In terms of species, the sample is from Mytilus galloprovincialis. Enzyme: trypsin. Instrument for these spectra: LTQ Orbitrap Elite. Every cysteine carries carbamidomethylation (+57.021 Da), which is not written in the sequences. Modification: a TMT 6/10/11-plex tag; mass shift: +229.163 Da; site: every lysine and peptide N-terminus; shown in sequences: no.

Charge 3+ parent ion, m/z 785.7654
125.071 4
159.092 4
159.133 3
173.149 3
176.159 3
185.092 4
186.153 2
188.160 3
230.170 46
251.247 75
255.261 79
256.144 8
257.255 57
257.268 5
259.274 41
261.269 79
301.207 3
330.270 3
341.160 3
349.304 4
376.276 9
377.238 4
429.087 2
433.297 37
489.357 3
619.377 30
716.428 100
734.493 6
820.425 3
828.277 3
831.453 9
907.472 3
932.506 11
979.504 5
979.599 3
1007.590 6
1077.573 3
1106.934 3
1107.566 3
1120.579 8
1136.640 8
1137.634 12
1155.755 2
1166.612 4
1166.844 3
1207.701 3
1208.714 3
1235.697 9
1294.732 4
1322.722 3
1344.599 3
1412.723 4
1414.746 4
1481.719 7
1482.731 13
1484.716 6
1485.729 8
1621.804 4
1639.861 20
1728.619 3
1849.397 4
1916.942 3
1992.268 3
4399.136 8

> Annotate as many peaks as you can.
159.092 [imm(W)]; 230.170 [cleaved tag]; 341.160 [int(PWG)]; 376.276 [y1]; 377.238 [b1]; 433.297 [y2]; 619.377 [y3]; 716.428 [y4]; 734.493 [b2]; 820.425 [b11(2+)]; 831.453 [y5]; 932.506 [y6]; 979.599 [a5]; 1007.590 [b5]; 1120.579 [y8]; 1136.640 [b6]; 1207.701 [a7]; 1208.714 [a7 isotope]; 1235.697 [b7]; 1294.732 [a8]; 1322.722 [b8]; 1621.804 [y13]; 1639.861 [b11]

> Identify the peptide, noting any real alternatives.
* FKSGEEVSTTDPWGK (99%)

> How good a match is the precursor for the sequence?
The error is +0.7 ppm, given a calculated m/z of 785.7648.